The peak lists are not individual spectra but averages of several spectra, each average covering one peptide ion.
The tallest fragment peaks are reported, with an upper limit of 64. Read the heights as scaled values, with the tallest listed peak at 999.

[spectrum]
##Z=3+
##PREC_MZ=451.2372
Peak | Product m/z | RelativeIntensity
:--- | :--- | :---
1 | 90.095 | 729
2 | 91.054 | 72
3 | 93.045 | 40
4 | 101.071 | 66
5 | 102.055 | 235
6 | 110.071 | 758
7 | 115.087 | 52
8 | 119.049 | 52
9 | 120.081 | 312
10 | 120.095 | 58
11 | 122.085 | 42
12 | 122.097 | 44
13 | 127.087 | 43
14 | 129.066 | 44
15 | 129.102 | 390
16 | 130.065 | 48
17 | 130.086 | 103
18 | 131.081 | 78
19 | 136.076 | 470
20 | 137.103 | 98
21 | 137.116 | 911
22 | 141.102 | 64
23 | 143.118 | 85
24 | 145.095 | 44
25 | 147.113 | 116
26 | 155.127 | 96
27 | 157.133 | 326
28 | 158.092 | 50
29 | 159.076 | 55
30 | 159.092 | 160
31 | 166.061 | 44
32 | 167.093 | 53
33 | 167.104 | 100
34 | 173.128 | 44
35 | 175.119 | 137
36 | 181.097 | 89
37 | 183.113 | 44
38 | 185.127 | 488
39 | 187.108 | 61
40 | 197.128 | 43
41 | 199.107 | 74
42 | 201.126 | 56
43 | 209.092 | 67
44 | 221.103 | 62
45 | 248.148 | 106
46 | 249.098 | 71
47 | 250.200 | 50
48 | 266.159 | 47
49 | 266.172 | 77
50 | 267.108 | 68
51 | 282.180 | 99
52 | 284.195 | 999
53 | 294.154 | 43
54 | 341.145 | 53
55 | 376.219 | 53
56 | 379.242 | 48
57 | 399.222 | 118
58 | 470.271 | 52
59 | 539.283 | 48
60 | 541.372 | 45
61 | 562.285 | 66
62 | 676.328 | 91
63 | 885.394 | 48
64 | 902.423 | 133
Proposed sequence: ALK(+8.01)EPENYDVR(+10.01)
Conf.: 0.99
Modifications: a heavy SILAC label on K3 and a heavy SILAC label on R11; Elemental formula: C46[13C]12H92N10[15N]6O20; Bond coverage: 6 of 10; From protein: NADPH-dependent aldehyde reductase YqhD (yqhD, Q46856); Location: 231-241; Species: Escherichia coli
Ion assignments:
- immonium E, 102.06
- immonium Y, 136.08
- a2, 157.13
- b2, 185.13
- y2, 284.20
- internal PEN, 341.15
- internal LK(+8.01)E, 379.24
- y3, 399.22
- y4, 562.29
- y5, 676.33
- y7-NH3, 885.39
- y7, 902.42

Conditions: Sample organism: Escherichia coli. Fragmentation by HCD.